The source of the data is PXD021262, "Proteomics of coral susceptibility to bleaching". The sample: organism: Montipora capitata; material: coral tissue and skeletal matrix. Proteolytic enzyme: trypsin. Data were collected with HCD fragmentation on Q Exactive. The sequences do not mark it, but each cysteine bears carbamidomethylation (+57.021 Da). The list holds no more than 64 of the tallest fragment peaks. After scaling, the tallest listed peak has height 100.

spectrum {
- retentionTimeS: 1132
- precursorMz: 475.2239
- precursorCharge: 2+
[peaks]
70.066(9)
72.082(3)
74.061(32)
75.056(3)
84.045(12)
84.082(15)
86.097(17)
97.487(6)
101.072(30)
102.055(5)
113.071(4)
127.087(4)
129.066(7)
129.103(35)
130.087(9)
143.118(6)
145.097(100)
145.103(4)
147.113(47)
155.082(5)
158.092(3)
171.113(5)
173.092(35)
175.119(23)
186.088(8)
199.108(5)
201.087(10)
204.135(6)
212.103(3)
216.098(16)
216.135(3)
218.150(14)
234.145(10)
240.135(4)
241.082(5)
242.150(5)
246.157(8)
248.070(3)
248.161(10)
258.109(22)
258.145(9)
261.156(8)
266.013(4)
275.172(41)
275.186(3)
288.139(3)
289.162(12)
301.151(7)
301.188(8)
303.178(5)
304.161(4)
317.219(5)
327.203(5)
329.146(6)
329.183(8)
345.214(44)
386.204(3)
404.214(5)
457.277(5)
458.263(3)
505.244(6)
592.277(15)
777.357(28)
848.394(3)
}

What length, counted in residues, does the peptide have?
Number of residues: 9.

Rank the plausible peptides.
TAGQSCPTK
Conf.: secure

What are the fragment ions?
{"immonium P": 70.066, "a1": 74.061, "immonium Q-NH3": 84.045, "immonium K-NH3": 84.082, "immonium Q": 101.072, "int. AG": 129.066, "y1-H2O": 129.103, "y1-NH3": 130.087, "a2": 145.097, "y1": 147.113, "b2-H2O": 155.082, "int. GQ-CO": 158.092, "int. PT-CO": 171.113, "b2": 173.092, "int. GQ": 186.088, "int. PT": 199.108, "b3-H2O": 212.103, "int. QS": 216.098, "int. SC": 248.070, "y2": 248.161, "y3-H2O": 327.203, "y3": 345.214, "y4": 505.244, "y5": 592.277, "y7": 777.357, "y8": 848.394}